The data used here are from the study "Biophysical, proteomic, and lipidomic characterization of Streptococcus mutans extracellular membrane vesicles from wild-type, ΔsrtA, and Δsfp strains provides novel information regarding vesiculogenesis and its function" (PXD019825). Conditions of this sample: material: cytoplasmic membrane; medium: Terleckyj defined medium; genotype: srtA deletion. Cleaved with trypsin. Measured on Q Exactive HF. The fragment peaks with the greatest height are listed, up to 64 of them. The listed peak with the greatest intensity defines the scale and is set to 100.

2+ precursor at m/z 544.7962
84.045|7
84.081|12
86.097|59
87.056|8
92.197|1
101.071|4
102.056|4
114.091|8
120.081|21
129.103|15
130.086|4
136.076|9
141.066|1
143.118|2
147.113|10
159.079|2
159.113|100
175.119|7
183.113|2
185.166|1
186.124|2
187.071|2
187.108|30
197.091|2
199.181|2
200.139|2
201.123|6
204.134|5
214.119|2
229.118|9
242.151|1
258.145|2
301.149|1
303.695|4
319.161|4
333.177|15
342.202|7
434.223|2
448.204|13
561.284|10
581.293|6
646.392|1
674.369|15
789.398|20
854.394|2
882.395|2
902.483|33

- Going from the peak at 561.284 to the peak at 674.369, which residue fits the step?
  The spacing comes out at 113.085. That corresponds to leucine or isoleucine (L/I), residue mass 113.084.

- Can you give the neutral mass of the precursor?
  1087.578 Da, the result of (m/z minus 1.00728) times 2.

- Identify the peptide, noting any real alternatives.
  SVLDLLDGEK - 99%

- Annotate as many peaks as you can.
  147.11 = y(1); 333.18 = y(3); 448.20 = y(4); 561.28 = y(5); 674.37 = y(6); 789.40 = y(7); 902.48 = y(8); 187.11 = b(2); 129.10 = y(1)-18; 130.09 = y(1)-17; 258.15 = y(2)-18; 159.11 = a(2); 187.07 = internal GE; 201.12 = internal LD-28; 229.12 = internal LD; 342.20 = internal LDL; 84.05 = Imm-E-18; 84.08 = Imm-K-17; 86.10 = Imm-L/I; 102.06 = Imm-E

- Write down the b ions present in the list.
  b2.

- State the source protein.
  ATP-dependent DNA helicase RecG (recG, A0AAX1K265), residues 47 to 56.

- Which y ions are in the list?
  y1, y3, y4, y5, y6, y7 and y8.